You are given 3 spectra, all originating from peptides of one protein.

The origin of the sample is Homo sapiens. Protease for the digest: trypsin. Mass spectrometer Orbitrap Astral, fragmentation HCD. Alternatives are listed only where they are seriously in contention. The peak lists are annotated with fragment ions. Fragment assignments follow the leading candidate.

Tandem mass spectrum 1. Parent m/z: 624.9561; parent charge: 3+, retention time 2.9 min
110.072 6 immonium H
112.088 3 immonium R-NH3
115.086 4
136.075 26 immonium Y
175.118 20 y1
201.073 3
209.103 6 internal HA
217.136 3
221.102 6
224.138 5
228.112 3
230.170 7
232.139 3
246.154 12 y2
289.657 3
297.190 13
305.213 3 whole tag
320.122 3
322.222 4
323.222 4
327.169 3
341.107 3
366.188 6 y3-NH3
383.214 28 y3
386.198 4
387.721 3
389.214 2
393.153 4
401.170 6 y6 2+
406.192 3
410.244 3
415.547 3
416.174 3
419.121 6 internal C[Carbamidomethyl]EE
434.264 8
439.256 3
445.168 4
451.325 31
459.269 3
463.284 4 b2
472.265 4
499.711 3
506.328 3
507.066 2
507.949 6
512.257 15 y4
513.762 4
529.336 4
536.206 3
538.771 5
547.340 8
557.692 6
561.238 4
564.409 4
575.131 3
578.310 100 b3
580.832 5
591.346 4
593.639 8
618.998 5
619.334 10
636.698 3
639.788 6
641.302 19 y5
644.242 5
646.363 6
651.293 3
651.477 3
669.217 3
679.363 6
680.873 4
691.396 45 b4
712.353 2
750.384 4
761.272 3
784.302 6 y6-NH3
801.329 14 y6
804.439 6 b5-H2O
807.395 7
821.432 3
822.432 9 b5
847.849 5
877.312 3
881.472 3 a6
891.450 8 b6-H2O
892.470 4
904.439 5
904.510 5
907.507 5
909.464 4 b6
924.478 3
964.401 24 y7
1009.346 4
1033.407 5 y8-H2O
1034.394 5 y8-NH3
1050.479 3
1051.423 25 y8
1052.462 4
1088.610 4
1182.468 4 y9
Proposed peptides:
1. [TMTpro]-SADLMSYC[Carbamidomethyl]EEHAR 0.99

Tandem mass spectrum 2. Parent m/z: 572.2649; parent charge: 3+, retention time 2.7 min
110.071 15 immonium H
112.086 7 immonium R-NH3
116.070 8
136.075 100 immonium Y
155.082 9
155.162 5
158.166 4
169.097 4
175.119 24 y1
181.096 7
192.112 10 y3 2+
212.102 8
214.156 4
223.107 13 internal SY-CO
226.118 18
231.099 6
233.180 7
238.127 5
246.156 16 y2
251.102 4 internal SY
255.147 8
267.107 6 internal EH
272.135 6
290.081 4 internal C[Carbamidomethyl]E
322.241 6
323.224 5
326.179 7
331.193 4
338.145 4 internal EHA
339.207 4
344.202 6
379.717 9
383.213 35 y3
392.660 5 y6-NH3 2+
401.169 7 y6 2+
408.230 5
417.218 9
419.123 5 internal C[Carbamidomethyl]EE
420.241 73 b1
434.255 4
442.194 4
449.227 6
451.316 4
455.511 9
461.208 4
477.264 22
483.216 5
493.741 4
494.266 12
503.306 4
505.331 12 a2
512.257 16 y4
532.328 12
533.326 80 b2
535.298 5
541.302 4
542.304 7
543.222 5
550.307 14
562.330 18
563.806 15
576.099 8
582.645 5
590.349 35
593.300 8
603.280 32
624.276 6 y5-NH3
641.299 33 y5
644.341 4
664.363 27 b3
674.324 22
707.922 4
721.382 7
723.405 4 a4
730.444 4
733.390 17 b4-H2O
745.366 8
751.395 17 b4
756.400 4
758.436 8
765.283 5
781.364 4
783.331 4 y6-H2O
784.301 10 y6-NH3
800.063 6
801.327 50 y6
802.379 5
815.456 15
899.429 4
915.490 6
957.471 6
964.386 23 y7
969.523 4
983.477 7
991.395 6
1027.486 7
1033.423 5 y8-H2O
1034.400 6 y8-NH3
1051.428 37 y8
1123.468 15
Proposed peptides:
1. [TMTpro]-DLMSYC[Carbamidomethyl]EEHAR 0.99

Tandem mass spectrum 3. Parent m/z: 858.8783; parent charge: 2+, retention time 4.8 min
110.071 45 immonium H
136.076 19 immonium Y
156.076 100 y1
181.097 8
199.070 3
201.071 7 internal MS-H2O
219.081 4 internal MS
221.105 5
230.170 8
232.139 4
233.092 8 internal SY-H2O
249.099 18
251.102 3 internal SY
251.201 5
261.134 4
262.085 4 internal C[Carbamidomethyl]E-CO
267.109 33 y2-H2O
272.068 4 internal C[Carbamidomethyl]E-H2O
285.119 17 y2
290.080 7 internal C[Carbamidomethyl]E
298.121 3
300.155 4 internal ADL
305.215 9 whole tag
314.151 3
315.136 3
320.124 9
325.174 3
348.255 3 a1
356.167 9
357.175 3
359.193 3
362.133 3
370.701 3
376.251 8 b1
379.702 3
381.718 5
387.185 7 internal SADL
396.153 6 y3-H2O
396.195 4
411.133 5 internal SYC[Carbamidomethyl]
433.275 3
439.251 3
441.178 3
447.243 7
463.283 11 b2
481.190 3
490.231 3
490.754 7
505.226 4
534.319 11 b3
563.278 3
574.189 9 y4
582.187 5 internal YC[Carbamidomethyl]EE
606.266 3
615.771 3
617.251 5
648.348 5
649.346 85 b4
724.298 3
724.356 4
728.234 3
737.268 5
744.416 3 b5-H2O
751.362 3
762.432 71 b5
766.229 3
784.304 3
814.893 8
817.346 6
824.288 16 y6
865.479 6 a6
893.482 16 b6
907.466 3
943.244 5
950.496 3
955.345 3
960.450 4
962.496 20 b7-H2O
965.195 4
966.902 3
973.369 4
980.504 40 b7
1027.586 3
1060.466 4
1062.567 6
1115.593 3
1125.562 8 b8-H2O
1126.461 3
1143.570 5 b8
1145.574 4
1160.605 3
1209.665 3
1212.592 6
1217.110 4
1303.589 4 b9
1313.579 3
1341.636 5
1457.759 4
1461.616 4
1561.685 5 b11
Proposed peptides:
1. [TMTpro]-ASADLMSYC[Carbamidomethyl]EEH 0.99

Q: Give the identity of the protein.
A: Guanine nucleotide-binding protein G(I)/G(S)/G(O) subunit gamma-12 (GNG12, Q9UBI6).

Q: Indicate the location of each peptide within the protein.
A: ASADLMSYCEEH (35-46), SADLMSYCEEHAR (36-48), DLMSYCEEHAR (38-48).

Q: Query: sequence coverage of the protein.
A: Coverage = 14/72 residues = 19%.